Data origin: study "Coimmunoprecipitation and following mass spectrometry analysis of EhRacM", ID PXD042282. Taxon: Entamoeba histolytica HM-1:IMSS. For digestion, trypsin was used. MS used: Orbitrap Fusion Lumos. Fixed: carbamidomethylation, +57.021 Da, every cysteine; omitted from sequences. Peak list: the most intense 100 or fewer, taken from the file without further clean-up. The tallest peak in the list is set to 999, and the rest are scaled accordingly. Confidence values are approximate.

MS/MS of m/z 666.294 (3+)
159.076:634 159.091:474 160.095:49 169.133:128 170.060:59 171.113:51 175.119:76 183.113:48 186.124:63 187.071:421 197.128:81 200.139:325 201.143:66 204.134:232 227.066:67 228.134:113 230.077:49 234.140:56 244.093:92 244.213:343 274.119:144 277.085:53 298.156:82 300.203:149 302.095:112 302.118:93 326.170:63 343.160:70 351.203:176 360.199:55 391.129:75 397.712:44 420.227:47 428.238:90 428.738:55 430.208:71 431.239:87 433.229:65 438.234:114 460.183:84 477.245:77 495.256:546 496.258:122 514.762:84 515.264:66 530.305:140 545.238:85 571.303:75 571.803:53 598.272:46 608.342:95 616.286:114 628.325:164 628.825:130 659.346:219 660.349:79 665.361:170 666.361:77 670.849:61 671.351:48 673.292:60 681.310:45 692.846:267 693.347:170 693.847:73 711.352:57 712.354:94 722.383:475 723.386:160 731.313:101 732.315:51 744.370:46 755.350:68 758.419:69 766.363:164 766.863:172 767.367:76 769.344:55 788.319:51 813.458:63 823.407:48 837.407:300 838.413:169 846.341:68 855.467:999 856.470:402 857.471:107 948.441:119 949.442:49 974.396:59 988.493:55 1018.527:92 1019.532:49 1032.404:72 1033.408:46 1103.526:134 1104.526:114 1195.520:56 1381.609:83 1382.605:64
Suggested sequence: GEDWKWDDQDGGIGSFGK [firm]
Elemental formula: C88H121N23O31 | Monoisotopic mass: 1995.8599 Da | Cleavages seen: 13 of 17 | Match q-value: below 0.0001 | Observed mass: 1995.860 Da
Labelled peaks:
ion	m/z
a2	159.076
y5	495.256
y8	722.383
imm. W	159.091
b2	187.071
y9	837.407
y2	204.134
y3	351.203
y9 isotope	838.413
y8 isotope	723.386
y5 isotope	496.258
y10-17	948.441
int(DWKW)	616.286
y4	438.234
int(GGI)	228.134
b3	302.095
y6	608.342
int(KWDD)	545.238
y13	1381.609
y5-18	477.245
b8	1032.404
int(DWK)	430.208
int(DGGI)	343.160
y14^2	755.350
y13 isotope	1382.605
y2-18	186.124
y12	1195.520
y10-17 isotope	949.442
imm. W isotope	160.095
int(DGG)	230.077
y4-18	420.227
b8 isotope	1033.408
y12^2	598.272